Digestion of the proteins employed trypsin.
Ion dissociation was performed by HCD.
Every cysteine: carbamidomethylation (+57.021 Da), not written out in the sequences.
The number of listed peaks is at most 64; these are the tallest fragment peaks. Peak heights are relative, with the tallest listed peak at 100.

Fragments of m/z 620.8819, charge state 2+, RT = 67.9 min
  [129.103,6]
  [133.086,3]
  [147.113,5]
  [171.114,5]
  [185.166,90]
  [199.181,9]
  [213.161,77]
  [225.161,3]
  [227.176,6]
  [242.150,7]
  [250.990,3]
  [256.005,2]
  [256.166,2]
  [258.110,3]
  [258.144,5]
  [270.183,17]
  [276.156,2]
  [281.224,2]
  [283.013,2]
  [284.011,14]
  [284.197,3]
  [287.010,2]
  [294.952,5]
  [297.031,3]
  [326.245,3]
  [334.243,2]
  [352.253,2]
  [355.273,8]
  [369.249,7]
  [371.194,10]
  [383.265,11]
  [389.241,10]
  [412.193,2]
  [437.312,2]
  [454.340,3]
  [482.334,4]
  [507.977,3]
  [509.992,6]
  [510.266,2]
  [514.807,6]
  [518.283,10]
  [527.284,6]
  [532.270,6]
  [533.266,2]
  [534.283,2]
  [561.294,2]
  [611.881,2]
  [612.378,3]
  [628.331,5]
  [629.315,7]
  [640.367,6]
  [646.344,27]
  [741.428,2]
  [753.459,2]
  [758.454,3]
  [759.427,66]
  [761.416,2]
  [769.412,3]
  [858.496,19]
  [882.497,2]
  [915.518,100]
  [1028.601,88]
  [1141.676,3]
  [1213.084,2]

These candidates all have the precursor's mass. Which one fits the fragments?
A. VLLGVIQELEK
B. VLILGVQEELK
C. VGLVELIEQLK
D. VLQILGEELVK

Option A: VLLGVIQELEK. Matches (b and y ions) = 14 for A, 10 for B, 4 for C and 7 for D.

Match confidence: almost certain
Peak assignments:
y1-H2O: 129.103
y1: 147.113
internal-LG: 171.114
a2: 185.166
internal-LL-CO: 199.181
b2: 213.161
internal-LL: 227.176
internal-IQ: 242.150
internal-QE: 258.110
y2-H2O: 258.144
internal-LGV: 270.183
y2: 276.156
internal-LLG: 284.197
b3: 326.245
a4: 355.273
internal-IQE: 371.194
b4: 383.265
y3: 389.241
a5: 454.340
b5: 482.334
y9(2+): 514.807
y4: 518.283
prec-H2O(2+): 611.881
y5-H2O: 628.331
y5-NH3: 629.315
y5: 646.344
y6: 759.427
y7: 858.496
y8: 915.518
y9: 1028.601